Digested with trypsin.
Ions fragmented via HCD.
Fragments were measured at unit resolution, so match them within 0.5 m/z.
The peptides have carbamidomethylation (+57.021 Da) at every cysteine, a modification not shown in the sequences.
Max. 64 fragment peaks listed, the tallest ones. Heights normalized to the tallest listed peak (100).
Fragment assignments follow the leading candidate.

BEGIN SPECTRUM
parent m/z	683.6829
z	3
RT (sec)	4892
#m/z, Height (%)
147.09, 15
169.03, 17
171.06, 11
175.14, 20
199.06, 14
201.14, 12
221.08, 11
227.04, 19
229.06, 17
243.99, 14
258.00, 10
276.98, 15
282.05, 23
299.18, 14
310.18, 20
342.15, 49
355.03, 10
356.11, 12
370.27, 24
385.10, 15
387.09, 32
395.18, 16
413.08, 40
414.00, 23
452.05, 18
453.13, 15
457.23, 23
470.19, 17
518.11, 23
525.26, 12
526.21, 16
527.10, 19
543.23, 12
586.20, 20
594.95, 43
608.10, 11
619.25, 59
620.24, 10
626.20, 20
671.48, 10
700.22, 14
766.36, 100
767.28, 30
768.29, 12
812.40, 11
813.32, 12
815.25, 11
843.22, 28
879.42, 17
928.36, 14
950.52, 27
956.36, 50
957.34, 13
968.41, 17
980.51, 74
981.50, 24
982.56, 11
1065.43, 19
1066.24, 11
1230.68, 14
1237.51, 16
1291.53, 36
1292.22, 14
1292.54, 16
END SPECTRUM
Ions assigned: [(147.09, "y1"), (310.18, "y2"), (457.23, "y3"), (229.06, "y3^2"), (586.20, "y4"), (812.40, "y6"), (980.51, "y8"), (1230.68, "y10"), (968.41, "y16^2"), (171.06, "b2"), (543.23, "b5"), (956.36, "b8"), (1237.51, "b11"), (619.25, "b11^2"), (671.48, "y11-H2O^2"), (525.26, "b5-H2O"), (526.21, "b5-NH3 or b9-H2O^2"), (957.34, "b8 iso1"), (981.50, "y8 iso1")]
Sequences that fit:
  IGDQEFEHLPALLEFYK	99%
Elemental formula: C97H141N21O28 | Precursor mass error: +0.7 ppm | Explained intensity: 32% | Neutral mass: 2048.027 Da